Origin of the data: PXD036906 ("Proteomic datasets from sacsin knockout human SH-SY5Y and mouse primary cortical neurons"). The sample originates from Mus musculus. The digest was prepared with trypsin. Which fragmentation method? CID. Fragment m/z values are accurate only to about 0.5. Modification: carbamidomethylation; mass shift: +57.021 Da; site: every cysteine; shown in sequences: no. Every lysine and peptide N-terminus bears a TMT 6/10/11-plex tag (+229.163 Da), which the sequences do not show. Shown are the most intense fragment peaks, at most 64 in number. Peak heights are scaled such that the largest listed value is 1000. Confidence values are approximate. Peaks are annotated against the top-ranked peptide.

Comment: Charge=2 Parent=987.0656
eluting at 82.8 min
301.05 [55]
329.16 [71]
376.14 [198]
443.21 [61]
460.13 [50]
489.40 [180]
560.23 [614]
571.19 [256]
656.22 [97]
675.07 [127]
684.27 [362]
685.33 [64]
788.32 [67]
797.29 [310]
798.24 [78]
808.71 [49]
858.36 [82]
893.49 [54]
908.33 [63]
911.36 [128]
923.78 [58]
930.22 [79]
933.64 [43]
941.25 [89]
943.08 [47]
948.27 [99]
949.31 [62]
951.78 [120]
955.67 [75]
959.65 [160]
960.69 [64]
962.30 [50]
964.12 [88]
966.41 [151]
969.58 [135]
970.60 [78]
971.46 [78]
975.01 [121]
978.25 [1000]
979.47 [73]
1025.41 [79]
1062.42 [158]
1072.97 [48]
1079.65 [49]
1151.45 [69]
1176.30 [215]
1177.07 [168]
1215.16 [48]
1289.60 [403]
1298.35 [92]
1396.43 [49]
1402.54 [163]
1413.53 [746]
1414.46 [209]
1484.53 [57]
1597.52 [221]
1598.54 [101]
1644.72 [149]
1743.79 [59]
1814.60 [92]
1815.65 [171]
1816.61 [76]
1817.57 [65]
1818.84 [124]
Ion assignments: 301.05 [a(1)]; 329.16 [b(1)]; 376.14 [y(1)]; 443.21 [b(2)]; 489.40 [y(2)]; 560.23 [y(3)]; 571.19 [b(3)]; 656.22 [a(4)]; 675.07 [y(4)]; 684.27 [b(4)]; 685.33 [b(4) 13C]; 788.32 [y(5)]; 797.29 [b(5)]; 798.24 [b(5) 13C]; 893.49 [b(6)-18]; 911.36 [b(6)]; 930.22 [y(6)-18]; 948.27 [y(6)]; 949.31 [y(6) 13C]; 978.25 [parent-18^2+]; 1025.41 [b(7)]; 1062.42 [y(7)]; 1176.30 [y(8)]; 1289.60 [y(9)]; 1396.43 [b(10)-17]; 1402.54 [y(10)]; 1413.53 [b(10)]; 1414.46 [b(10) 13C]; 1484.53 [b(11)]; 1644.72 [y(12)]
Peptide call: VNQIINNCIDALK (confidence 99%)
Chemical formula: C80[13C]8H151N21[15N]2O25S
Monoisotopic mass: 1972.1181 Da
Precursor error: -0.7 ppm
Observed mass: 1972.117 Da
Residues the ladder does not order: none